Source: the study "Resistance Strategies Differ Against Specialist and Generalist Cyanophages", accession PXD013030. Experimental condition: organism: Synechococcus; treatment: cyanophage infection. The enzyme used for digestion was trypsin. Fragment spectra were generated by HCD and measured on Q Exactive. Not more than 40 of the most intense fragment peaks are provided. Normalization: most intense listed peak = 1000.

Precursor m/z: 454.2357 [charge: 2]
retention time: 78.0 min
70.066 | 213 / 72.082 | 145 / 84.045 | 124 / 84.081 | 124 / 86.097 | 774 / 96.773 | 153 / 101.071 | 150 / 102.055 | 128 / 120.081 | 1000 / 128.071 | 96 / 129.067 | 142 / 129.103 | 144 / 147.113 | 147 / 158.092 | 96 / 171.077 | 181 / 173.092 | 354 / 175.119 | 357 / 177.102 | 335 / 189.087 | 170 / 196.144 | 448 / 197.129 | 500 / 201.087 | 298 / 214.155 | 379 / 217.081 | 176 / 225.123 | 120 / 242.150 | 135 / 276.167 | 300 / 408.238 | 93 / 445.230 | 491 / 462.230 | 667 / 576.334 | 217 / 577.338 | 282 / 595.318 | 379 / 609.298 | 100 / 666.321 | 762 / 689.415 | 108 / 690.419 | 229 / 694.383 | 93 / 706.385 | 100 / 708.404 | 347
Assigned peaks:
- y1 +R, 175.119
- y2 +T, 276.167
- y4 +GE, 462.230
- y5 +F, 609.298
- y6 +G, 666.321
- b2 +QI, 242.150
- y1-NH3, 158.092
- b2-NH3, 225.123
- a1, 101.071
- a2, 214.155
- p-H2O^2+, 445.230
- imm. E-H2O, 84.045
- imm. L/I, 86.097
- imm. E, 102.055
- imm. F, 120.081
Top candidate: QIGFGETR 50%; alternatively QLGFGETR 50%
Mass alone cannot separate the I and L versions.
Measured neutral mass: 906.457 Da